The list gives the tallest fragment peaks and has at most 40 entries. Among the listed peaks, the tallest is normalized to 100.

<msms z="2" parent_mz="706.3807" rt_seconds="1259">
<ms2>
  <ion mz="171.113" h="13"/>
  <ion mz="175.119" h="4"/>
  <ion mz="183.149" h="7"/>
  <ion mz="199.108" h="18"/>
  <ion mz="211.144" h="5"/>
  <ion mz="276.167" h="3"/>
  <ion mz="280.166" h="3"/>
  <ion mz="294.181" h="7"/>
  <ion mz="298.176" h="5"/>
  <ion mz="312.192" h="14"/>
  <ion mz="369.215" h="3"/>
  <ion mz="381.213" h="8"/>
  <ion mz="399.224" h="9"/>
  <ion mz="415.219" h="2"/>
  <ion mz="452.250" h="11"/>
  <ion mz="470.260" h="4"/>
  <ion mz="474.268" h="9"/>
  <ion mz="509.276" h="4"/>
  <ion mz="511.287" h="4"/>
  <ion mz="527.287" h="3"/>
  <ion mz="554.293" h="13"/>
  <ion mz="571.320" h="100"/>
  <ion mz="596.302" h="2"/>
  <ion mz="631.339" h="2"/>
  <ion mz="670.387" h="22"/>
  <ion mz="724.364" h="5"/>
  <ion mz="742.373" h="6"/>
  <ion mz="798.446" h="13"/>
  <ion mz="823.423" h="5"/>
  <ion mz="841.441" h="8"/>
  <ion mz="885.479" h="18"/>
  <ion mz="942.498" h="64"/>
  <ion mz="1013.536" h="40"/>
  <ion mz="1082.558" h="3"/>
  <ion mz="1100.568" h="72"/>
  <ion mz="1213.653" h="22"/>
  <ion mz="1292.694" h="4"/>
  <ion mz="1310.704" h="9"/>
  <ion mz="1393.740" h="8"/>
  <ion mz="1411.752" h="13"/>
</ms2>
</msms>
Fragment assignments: 171.113: a2 | 175.119: y1 | 183.149: PL-28 internal | 199.108: b2 | 211.144: PL internal | 276.167: y2 | 280.166: PLS-18 internal | 294.181: b3-18 | 298.176: PLS internal | 312.192: b3 | 369.215: PLSA internal | 381.213: b4-18 | 399.224: b4 | 452.250: b5-18 | 470.260: b5 | 474.268: y4 | 509.276: b6-18 | 527.287: b6 | 554.293: y5-17 | 571.320: y5 | 596.302: b7-18 | 670.387: y6 | 724.364: b8-18 | 742.373: b8 | 798.446: y7 | 823.423: b9-18 | 841.441: b9 | 885.479: y8 | 942.498: y9 | 1013.536: y10 | 1082.558: y11-18 | 1100.568: y11 | 1213.653: y12 | 1292.694: y13-18 | 1310.704: y13 | 1411.752: parent
Candidate peptides:
1. TPLSAGSQVPPTTR (very high, 99%)
Modifications: none | Elemental formula: C60H102N18O21 | Matched intensity: 97% | Bonds covered: 12 of 13 | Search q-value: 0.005 | Protein match: Carbohydrate binding domain cbm49 protein (ACA1_245650, L8GK98) | Taxon: Acanthamoeba castellanii | Residues the ladder does not order: P11-T12

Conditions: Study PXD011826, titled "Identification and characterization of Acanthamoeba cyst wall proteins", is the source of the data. organism=Acanthamoeba castellanii str. Neff. Proteomic identification of cyst wall proteins of Acanthamoeba castellanii from purified mature cyst walls. Biological replicates were digested in solution or in gel with trypsin or chymotrypsin and analysed by LC-MS/MS to identify lectin families. Recorded for this sample: strain: Neff; material: purified mature cyst walls. The proteins were cleaved with trypsin.